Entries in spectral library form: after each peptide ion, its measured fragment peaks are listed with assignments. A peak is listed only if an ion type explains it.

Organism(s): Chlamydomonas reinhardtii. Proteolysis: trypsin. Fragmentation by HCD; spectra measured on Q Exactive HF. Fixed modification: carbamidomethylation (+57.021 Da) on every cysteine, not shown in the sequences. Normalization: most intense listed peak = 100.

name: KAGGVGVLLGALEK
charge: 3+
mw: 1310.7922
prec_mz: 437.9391
msms:
  - [120.081, 48, "b_3-H2O(2+)"]
  - [129.066, 6, "int. AG"]
  - [129.102, 39, "y_1-H2O"]
  - [130.086, 13, "y_1-NH3"]
  - [143.118, 6, "int. LG-CO"]
  - [147.113, 24, "y_1"]
  - [171.112, 7, "int. LG"]
  - [185.165, 8, "int. VL-CO"]
  - [199.180, 25, "int. LL-CO"]
  - [213.160, 8, "int. VL"]
  - [227.176, 8, "int. LL"]
  - [240.134, 11, "b_3-NH3"]
  - [242.150, 37, "int. LGA"]
  - [243.134, 11, "int. LE"]
  - [258.145, 30, "y_2-H2O"]
  - [276.155, 20, "y_2"]
  - [315.697, 7, "y_6(2+)"]
  - [371.192, 7, "int. GALE"]
  - [389.238, 16, "y_3"]
  - [413.250, 14, "b_5"]
  - [452.264, 16, "b_6-H2O"]
  - [460.275, 17, "y_4"]
  - [470.271, 53, "b_6"]
  - [517.298, 100, "y_5"]
  - [541.343, 19, "a_7"]
  - [569.338, 71, "b_7"]
  - [630.380, 45, "y_6"]
  - [682.426, 40, "b_8"]
  - [743.463, 15, "y_7"]
Est. probability: 99%

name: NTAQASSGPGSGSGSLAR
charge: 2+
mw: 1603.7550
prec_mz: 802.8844
msms:
  - [101.071, 60, "Imm-Q"]
  - [158.093, 11, "y_1-NH3"]
  - [175.119, 41, "y_1"]
  - [188.103, 25, "a_2"]
  - [198.087, 15, "b_2-H2O"]
  - [216.098, 100, "b_2"]
  - [246.157, 10, "y_2"]
  - [269.124, 19, "b_3-H2O"]
  - [270.108, 6, "b_3-NH3"]
  - [287.135, 31, "b_3"]
  - [398.166, 10, "b_4-NH3"]
  - [415.195, 14, "b_4"]
  - [469.205, 6, "b_5-NH3"]
  - [486.233, 9, "b_5"]
  - [508.247, 14, "y_12-NH3(2+)"]
  - [647.346, 18, "y_7"]
  - [888.452, 45, "y_10"]
  - [945.475, 46, "y_11"]
  - [1032.511, 42, "y_12"]
  - [1119.535, 65, "y_13"]
  - [1190.578, 61, "y_14"]
  - [1318.623, 20, "y_15"]
  - [1389.674, 8, "y_16"]
Est. probability: 99%

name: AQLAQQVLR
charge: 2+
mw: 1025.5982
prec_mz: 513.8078
msms:
  - [101.071, 5, "Imm-Q"]
  - [112.087, 1, "Imm-R-NH3"]
  - [157.133, 5, "int. LA-CO"]
  - [158.092, 3, "y_1-NH3"]
  - [172.108, 6, "a_2"]
  - [175.119, 22, "y_1"]
  - [183.077, 44, "b_2-NH3"]
  - [185.128, 4, "int. LA"]
  - [200.103, 100, "b_2"]
  - [228.133, 1, "int. QV"]
  - [257.124, 2, "int. QQ"]
  - [271.175, 2, "y_2-NH3"]
  - [288.203, 9, "y_2"]
  - [295.176, 1, "b_3-H2O"]
  - [296.159, 3, "b_3-NH3"]
  - [313.187, 18, "b_3"]
  - [328.161, 5, "int. AQQ"]
  - [367.197, 1, "b_4-NH3"]
  - [384.222, 2, "b_4"]
  - [387.271, 7, "y_3"]
  - [414.256, 1, "y_7(2+)"]
  - [427.229, 3, "int. AQQV"]
  - [441.246, 3, "int. QLAQ"]
  - [497.316, 2, "y_4-H2O"]
  - [498.301, 2, "y_4-NH3"]
  - [626.361, 6, "y_5-NH3"]
  - [643.389, 26, "y_5"]
  - [697.397, 2, "y_6-NH3"]
  - [714.425, 59, "y_6"]
  - [810.484, 4, "y_7-NH3"]
  - [827.509, 77, "y_7"]
  - [938.545, 8, "y_8-NH3"]
Est. probability: 99%

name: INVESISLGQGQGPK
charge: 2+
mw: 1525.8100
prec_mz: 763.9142
msms:
  - [102.056, 2, "Imm-E"]
  - [129.102, 3, "y_1-H2O"]
  - [147.113, 2, "y_1"]
  - [155.081, 2, "int. GP"]
  - [173.128, 4, "int. SI-CO"]
  - [183.113, 8, "int. SI-H2O"]
  - [186.087, 2, "int. GQ"]
  - [186.124, 13, "int. NV-CO"]
  - [199.072, 2, "int. ES-H2O"]
  - [200.139, 5, "a_2"]
  - [201.124, 6, "int. SI"]
  - [211.108, 12, "b_2-NH3"]
  - [214.118, 13, "int. NV"]
  - [217.082, 2, "int. ES"]
  - [226.155, 2, "y_2-H2O"]
  - [228.134, 100, "b_2"]
  - [229.118, 10, "int. VE"]
  - [244.165, 5, "y_2"]
  - [283.178, 2, "y_3-H2O"]
  - [298.141, 5, "int. VES-H2O"]
  - [299.206, 2, "a_3"]
  - [301.187, 23, "y_3"]
  - [310.176, 2, "b_3-NH3"]
  - [316.149, 5, "int. VES"]
  - [327.202, 19, "b_3"]
  - [343.161, 9, "int. NVE"]
  - [428.249, 3, "a_4"]
  - [429.244, 6, "y_4"]
  - [430.191, 3, "int. NVES"]
  - [438.234, 2, "b_4-H2O"]
  - [439.220, 3, "b_4-NH3"]
  - [456.243, 5, "b_4"]
  - [486.266, 21, "y_5"]
  - [525.267, 9, "b_5-H2O"]
  - [543.273, 3, "b_5"]
  - [597.299, 3, "y_6-NH3"]
  - [614.325, 6, "y_6"]
  - [638.348, 3, "b_6-H2O"]
  - [654.316, 4, "y_7-NH3"]
  - [671.347, 47, "y_7"]
  - [707.371, 2, "y_14(2+)"]
  - [743.399, 2, "b_7"]
  - [784.432, 20, "y_8"]
  - [871.463, 64, "y_9"]
  - [984.545, 16, "y_10"]
  - [1054.547, 3, "y_11-NH3"]
  - [1071.580, 32, "y_11"]
  - [1182.605, 6, "y_12-H2O"]
  - [1200.621, 23, "y_12"]
  - [1299.690, 9, "y_13"]
  - [1413.736, 1, "y_14"]
Est. probability: 99%

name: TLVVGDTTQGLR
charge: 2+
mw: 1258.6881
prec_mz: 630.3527
msms:
  - [101.072, 6, "Imm-Q"]
  - [175.119, 14, "y_1"]
  - [187.144, 94, "a_2"]
  - [215.139, 100, "b_2"]
  - [288.203, 21, "y_2"]
  - [296.197, 11, "b_3-H2O"]
  - [299.172, 11, "int. QGL"]
  - [314.208, 26, "b_3"]
  - [345.225, 5, "y_3"]
  - [675.377, 22, "y_6"]
  - [790.398, 12, "y_7"]
  - [847.427, 58, "y_8"]
  - [946.496, 48, "y_9"]
  - [1045.564, 25, "y_10"]
Est. probability: 99%